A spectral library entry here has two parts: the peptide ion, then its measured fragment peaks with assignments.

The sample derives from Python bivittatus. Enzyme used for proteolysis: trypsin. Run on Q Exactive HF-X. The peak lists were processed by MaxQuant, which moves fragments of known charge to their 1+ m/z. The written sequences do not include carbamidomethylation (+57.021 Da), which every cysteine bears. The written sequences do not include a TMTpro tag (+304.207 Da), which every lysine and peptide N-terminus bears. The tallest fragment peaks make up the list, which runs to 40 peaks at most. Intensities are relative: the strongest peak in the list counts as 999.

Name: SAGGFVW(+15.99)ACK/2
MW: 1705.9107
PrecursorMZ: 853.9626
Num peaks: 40
110.072 80
175.119 36
230.170 303
232.177 66
233.180 122
305.214 214 whole tag
323.225 96
388.289 79
392.247 233 b1+
435.289 37 a2+
451.320 281 y1+
463.284 144 b2+
520.305 83 b3+
577.327 181 b4+
611.351 322 y2+
682.388 243 y3+
696.401 241 a5+
711.333 46
724.395 719 b5+
795.470 155 a6+
823.464 562 b6+
866.452 818 y4-H2O+
884.463 220 y4+
983.530 105 y5+
1025.538 239 b7+
1096.575 128 b8+
1187.621 48 y7+
1244.646 91 y8+
1256.605 54 b9+
1315.684 70 y9+
1402.714 64
1474.745 42
1477.755 64
1528.767 79
1532.781 164
1546.782 443
1550.796 928
1610.990 81
1688.908 175
1706.918 999 precursor+
Assignment confidence: 90%

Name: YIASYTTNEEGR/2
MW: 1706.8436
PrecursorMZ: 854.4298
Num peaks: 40
158.092 31 y1-NH3+
175.119 59 y1+
230.170 88
232.140 122 y2+
233.180 47
305.214 76 whole tag
361.182 73 y3+
440.282 82 a1+
451.320 38
468.277 213 b1+
581.361 98 b2+
652.398 70 b3+
705.316 25 y6+
712.346 40
739.430 48 b4+
806.362 27 y7+
902.493 37 b5+
969.426 37 y8+
996.705 73
1003.541 31 b6+
1056.457 74 y9+
1086.577 25 b7-H2O+
1127.495 138 y10+
1240.579 136 y11+
1347.675 24 b9+
1403.639 42
1478.683 46
1508.705 42
1529.689 55
1534.705 124
1546.710 421
1546.899 56
1551.724 902
1551.913 81
1575.706 38
1579.722 42
1663.822 32
1689.834 61
1707.844 999 precursor+
1708.029 205
Assignment confidence: 99%